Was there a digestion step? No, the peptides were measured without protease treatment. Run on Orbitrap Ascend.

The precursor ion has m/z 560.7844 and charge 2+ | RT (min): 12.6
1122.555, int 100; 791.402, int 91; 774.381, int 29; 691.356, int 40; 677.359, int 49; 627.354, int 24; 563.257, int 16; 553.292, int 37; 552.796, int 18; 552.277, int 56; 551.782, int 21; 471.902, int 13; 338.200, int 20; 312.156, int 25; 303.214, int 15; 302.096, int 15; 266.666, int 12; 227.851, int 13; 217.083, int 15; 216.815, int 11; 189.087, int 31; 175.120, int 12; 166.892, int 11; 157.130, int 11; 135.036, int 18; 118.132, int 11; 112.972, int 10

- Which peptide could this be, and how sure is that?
  DTLNGSTEKR
ID confidence: 99%

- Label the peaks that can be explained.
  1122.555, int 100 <unassigned>; 791.402, int 91 <y7>; 774.381, int 29 <y7-NH3>; 691.356, int 40 <unassigned>; 677.359, int 49 <y6>; 627.354, int 24 <unassigned>; 563.257, int 16 <unassigned>; 553.292, int 37 <unassigned>; 552.796, int 18 <unassigned>; 552.277, int 56 <precursor-NH3++>; 551.782, int 21 <precursor-H2O++>; 471.902, int 13 <unassigned>; 338.200, int 20 <unassigned>; 312.156, int 25 <b3-H2O>; 303.214, int 15 <y2>; 302.096, int 15 <unassigned>; 266.666, int 12 <unassigned>; 227.851, int 13 <unassigned>; 217.083, int 15 <b2>; 216.815, int 11 <unassigned>; 189.087, int 31 <a2>; 175.120, int 12 <y1>; 166.892, int 11 <unassigned>; 157.130, int 11 <unassigned>; 135.036, int 18 <unassigned>; 118.132, int 11 <unassigned>; 112.972, int 10 <unassigned>

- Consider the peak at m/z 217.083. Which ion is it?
  The signal at m/z 217.083 corresponds to b2, namely the first 2 residues (DT), charge 1+.

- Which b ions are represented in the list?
  b2.